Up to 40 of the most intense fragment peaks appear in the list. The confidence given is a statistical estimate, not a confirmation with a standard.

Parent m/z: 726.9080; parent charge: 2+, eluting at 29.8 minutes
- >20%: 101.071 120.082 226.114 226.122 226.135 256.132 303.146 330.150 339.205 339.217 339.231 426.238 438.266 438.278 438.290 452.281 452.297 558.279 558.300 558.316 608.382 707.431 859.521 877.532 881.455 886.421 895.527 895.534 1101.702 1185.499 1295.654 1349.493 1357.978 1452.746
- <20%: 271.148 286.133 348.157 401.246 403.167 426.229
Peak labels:
- 348.16: y4
- 558.28: y6 +PL
- 339.21: b3 +LPQ
- 452.28: b4 +L
- 608.38: b6 +VG
- 707.43: b7 +V
- 895.53: b9 +ST
- 101.07: immonium Q
Proposed sequence: LPQLVGVSTPLQGGS (90%)
Modified residues: none
Error: +2.1 ppm
Explained intensity: 26%
Bonds covered: 6 of 14
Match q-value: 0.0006
Protein's organism: Homo sapiens
Neutral mass: 1451.801 Da
Residues whose order the peaks leave open: L1-Q3, V5-G6, S8-T9, P10-L11, Q12-S15

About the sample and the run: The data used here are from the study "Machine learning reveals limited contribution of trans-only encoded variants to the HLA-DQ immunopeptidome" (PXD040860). The sample was sourced from Homo sapiens. No digest: the peptides were measured without adding a protease. The experiment used TripleTOF 5600 as its mass spectrometer.